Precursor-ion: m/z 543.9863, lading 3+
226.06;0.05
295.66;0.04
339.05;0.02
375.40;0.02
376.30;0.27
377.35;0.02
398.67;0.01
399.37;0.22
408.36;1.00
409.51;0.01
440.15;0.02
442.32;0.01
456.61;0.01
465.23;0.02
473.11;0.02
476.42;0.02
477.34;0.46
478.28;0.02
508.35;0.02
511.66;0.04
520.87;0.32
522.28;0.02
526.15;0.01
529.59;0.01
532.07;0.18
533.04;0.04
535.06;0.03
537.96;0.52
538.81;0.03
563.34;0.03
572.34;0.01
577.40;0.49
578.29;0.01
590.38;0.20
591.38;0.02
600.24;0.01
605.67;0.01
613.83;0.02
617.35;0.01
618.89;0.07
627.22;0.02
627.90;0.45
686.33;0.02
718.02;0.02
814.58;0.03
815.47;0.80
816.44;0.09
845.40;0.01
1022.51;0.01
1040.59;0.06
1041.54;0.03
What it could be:
#1 [TMT6plex]-LVDEEPQLTK[TMT6plex] (0.99)
PTMs: a TMT 6/10/11-plex tag on the N-terminus and a TMT 6/10/11-plex tag on K10 | Error: -1.2 ppm | Intensity explained: 76% | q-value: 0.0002 | From protein: ATP-binding cassette sub-family F member 2 (ABCF2, Q9UG63) | Residues whose order the peaks leave open: L1-Q7
Fragment ions: b5^2+ or y5^2+ 408.36; b5 or y5 815.47; b8^2+ 577.40; y2 477.34; b9^2+ 627.90; b7^2+ 520.87; y1 376.30; b5-H2O^2+ or y5-H2O^2+ 399.37; y3 590.38; b9-H2O^2+ 618.89; b7 1040.59; y3^2+ 295.66; b7 isotope 1041.54; y3 isotope 591.38; y2 isotope 478.28; y1 isotope 377.35

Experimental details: The sample was prepared from Homo sapiens. Sample conditions: fraction: 17. Digestion enzyme: trypsin. Run on Orbitrap Fusion Lumos, fragmented with CID. Fragment m/z values are accurate only to about 0.5.